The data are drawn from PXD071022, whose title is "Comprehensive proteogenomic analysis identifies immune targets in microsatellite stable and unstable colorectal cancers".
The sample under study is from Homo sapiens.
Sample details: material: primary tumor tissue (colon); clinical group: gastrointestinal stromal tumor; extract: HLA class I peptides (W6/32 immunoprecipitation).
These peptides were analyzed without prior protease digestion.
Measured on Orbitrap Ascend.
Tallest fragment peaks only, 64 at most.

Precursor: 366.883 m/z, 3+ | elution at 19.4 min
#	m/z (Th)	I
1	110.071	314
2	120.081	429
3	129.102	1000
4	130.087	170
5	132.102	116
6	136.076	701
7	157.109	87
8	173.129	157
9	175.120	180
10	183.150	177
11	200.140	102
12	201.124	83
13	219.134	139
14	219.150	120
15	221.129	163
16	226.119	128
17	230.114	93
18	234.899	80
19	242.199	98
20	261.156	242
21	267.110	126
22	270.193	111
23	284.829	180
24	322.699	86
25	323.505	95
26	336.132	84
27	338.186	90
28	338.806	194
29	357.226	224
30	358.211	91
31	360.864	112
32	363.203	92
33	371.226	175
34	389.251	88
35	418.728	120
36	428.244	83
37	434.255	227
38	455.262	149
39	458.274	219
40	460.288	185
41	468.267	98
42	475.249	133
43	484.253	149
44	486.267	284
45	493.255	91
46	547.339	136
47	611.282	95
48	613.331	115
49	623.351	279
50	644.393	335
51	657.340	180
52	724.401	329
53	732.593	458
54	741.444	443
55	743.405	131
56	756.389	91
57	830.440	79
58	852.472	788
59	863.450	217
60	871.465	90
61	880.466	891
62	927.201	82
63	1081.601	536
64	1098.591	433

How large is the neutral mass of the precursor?
Taking the proton mass 1.00728 off the m/z and then multiplying by 3 gives 1097.627 Da.

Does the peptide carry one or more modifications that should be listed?
No reportable modification.

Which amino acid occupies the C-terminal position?
It is lysine (K).

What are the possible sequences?
  KVFTYAKNK (prob. 99%)

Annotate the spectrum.
120.081 = imm(F), 129.102 = y1-H2O, 130.087 = y1-NH3, 136.076 = imm(Y), 261.156 = y2, 357.226 = b3-H2O, 358.211 = b3-NH3, 363.203 = internal-YAK, 389.251 = y3, 458.274 = b4-H2O, 460.288 = y4, 623.351 = y5, 724.401 = y6, 871.465 = y7
Apparently also in the isolation window: RISEKEHSL (3+, m/z 366.87): 132.102 = y1, 219.134 = y2, 270.193 = b2, 486.267 = b4, 613.331 = y5, 743.405 = b6, 880.466 = b7